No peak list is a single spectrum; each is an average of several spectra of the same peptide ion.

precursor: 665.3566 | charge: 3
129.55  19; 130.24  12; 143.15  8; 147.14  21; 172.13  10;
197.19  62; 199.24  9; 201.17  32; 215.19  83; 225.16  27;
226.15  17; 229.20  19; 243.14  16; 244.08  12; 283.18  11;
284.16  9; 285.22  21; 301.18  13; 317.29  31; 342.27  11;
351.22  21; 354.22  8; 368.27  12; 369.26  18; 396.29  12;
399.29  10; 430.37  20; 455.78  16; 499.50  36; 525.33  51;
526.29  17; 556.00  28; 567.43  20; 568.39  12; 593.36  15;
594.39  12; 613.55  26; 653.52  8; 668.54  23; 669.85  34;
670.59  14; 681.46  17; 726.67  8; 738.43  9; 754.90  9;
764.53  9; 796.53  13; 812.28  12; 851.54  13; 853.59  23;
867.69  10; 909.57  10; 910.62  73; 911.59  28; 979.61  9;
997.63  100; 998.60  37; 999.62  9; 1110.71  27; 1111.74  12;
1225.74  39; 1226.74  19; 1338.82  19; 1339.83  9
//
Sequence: ELENGLLDLSGGQTHIGIK (prob. 99%)
Monoisotopic mass: 1993.0480 Da | Order not fixed by the main ion series: E1-L2, L9-S10, G17-I18
Interpreted peaks: {"147.14": "y1", "215.19": "a2", "225.16": "b2-H2O", "243.14": "b2", "317.29": "y3", "354.22": "b3-H2O", "430.37": "y4", "455.78": "y9^2", "499.50": "y10^2 or b9^2", "525.33": "b5-H2O", "556.00": "y11^2", "567.43": "y5", "613.55": "y12^2", "668.54": "y6", "669.85": "y13^2", "726.67": "y14^2", "754.90": "y15^2", "796.53": "y7", "812.28": "y16^2", "853.59": "y8", "910.62": "y9", "911.59": "y9 13C", "979.61": "b9-H2O or y10-H2O", "997.63": "y10 or b9", "1110.71": "y11", "1111.74": "y11 13C", "1225.74": "y12", "1226.74": "y12 13C", "1338.82": "y13", "1339.83": "y13 13C"}

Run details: Taxonomy: Zea mays. Ions fragmented via HCD. Low-resolution MS/MS; allow 0.5 m/z on fragment masses.